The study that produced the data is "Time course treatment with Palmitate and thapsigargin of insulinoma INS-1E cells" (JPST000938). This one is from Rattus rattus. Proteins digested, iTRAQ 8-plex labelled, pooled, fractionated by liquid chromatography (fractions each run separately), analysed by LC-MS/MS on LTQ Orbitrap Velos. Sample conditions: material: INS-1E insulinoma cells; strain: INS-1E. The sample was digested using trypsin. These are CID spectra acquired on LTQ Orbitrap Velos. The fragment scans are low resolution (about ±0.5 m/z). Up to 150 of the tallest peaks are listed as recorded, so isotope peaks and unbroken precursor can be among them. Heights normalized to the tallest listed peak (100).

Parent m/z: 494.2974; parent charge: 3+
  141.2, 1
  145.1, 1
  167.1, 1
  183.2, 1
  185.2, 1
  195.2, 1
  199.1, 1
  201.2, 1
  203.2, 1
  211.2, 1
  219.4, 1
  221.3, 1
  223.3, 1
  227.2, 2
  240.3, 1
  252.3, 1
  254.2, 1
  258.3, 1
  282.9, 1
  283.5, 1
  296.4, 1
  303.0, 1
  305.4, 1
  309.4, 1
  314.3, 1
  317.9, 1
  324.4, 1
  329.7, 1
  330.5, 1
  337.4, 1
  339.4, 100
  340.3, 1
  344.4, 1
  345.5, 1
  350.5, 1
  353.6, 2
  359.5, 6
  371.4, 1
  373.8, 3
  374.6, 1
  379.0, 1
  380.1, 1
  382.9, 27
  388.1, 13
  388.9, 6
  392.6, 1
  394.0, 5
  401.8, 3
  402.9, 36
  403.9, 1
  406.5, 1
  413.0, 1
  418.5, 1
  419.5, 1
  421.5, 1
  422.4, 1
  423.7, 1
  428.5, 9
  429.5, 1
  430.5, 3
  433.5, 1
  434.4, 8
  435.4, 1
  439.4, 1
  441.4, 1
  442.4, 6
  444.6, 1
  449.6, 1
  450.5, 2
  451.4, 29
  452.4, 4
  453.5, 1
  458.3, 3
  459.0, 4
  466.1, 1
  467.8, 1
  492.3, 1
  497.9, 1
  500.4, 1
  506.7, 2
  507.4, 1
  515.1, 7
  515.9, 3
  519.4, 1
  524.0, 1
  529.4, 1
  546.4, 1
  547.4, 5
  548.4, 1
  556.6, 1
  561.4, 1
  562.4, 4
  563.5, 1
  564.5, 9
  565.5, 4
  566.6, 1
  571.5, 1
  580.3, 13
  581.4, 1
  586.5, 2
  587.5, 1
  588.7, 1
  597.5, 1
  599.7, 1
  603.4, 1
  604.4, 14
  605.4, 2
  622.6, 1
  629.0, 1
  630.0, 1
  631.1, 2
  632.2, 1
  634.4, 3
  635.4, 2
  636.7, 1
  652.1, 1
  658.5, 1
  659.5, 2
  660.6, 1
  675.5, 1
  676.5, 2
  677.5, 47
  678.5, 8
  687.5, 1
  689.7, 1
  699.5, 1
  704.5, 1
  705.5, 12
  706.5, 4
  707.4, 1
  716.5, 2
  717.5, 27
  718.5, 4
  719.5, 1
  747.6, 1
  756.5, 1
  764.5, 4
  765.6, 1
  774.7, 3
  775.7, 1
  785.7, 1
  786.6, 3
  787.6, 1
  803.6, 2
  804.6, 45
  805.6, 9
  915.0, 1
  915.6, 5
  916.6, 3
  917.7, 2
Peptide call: [+304.2054]-ELGLSPEK[+304.2054] (prob. 99%)
Calculated mass: 1479.8758 Da
Error: -3.7 ppm
Cleavages seen: 6 of 7
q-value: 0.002
Order not fixed by the main ion series: E1-L2
Peak assignments: 339.4 (y3++), 359.5 (b4++), 373.8 (y4-H2O++), 382.9 (y4++), 402.9 (b5++), 442.4 (b6-H2O++), 451.4 (y1), 452.4 (y1 13C), 547.4 (b2), 548.4 (b2 13C), 562.4 (y2-H2O), 563.5 (y2-H2O 13C), 580.3 (y2), 581.4 (y2 13C), 604.4 (b3), 605.4 (b3 13C), 677.5 (y3), 678.5 (y3 13C), 717.5 (b4), 718.5 (b4 13C), 764.5 (y4), 765.6 (y4 13C), 786.6 (b5-H2O), 787.6 (b5-H2O 13C), 804.6 (b5), 805.6 (b5 13C)